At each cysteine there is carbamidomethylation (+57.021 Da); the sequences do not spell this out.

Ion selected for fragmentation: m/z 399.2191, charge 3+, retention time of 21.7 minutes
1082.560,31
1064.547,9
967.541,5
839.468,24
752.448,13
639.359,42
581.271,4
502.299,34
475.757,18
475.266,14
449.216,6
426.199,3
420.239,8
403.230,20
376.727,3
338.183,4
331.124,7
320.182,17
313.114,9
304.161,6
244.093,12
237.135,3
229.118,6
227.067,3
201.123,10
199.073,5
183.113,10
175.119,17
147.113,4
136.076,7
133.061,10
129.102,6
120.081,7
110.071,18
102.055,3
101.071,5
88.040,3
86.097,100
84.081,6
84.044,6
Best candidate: LDQSLHVVER (99%)
Modifications: none
Monoisotopic mass: 1194.6357 Da
Precursor neutral mass: 1194.635 Da
Order taken from the database: none
Peak identities: imm. E-H2O (84.044) | imm. L/I (86.097) | imm. D (88.040) | imm. Q (101.071) | imm. E (102.055) | imm. H (110.071) | y1+ (175.119) | a2+ (201.123) | b2+ (229.118) | int. HV (237.135) | int. DQ (244.093) | y2+ (304.161) | int. DQS-H2O (313.114) | y5++ (320.182) | int. DQS (331.124) | int. SLH (338.183) | y6++ (376.727) | y3+ (403.230) | y7++ (420.239) | b4-H2O+ (426.199) | y8-H2O++ (475.266) | y8-NH3++ (475.757) | y4+ (502.299) | y5+ (639.359) | y6+ (752.448) | y7+ (839.468) | y8+ (967.541) | y9-H2O+ (1064.547) | y9+ (1082.560)

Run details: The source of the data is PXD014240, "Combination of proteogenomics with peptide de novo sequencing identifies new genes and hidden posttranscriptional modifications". Sample from Sordaria macrospora. The digestion used trypsin.